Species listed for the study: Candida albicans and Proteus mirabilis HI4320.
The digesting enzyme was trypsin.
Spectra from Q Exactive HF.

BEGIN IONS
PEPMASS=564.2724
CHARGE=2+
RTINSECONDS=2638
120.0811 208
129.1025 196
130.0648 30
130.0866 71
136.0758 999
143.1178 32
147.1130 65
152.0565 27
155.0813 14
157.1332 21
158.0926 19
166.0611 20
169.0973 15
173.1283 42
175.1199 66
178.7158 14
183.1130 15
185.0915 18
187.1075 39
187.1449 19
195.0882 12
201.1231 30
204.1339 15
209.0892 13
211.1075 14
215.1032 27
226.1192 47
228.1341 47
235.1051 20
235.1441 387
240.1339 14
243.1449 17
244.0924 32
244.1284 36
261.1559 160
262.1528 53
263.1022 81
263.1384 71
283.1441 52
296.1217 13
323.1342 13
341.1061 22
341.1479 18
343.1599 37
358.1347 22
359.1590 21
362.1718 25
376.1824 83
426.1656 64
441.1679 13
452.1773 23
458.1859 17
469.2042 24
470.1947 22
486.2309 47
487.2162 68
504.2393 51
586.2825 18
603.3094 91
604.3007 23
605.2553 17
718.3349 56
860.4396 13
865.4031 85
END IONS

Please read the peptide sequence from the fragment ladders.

In neutral form, the 2+ precursor at m/z 564.2724 has a mass of 1126.530 Da.

Starting from water plus a proton (19.018), the y series reads from the C-terminus:
y1 147.1130: +128.0952 = K
y2 261.1559: +114.0429 = N
y3 376.1824: +115.0265 = D
y4 504.2393: +128.0569 = Q
y5 603.3094: +99.0701 = V
y6 718.3349: +115.0255 = D
y7 865.4031: +147.0682 = F
Intact peptide (MH+) less the final y ion: 262.13 = a gap consistent with V + Y

Reading, N- to C-terminus: <262.13>FDVQDNK (unresolved stretches are given as masses).

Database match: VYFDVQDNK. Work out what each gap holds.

262.13 Da is VY, whose residues add up to 262.132.
The whole peptide comes to 1126.529 Da, against 1126.530 measured.

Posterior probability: 99%
Fragment matches:
  120.08 imm. F
  129.10 y1-H2O
  130.09 y1-NH3
  136.08 imm. Y
  147.11 y1
  187.11 internal-DV-CO
  215.10 internal-DV
  228.13 internal-VQ
  235.11 internal-FD-CO
  235.14 a2
  243.14 y2-H2O
  244.09 internal-QD
  244.13 y2-NH3
  261.16 y2
  263.10 internal-FD
  263.14 b2
  343.16 internal-DVQ
  358.13 internal-QDN
  359.16 y3-NH3
  362.17 internal-FDV
  376.18 y3
  426.17 internal-YFD
  458.19 internal-DVQD
  486.23 y4-H2O
  487.22 y4-NH3
  504.24 y4
  586.28 y5-NH3
  603.31 y5
  718.33 y6
  865.40 y7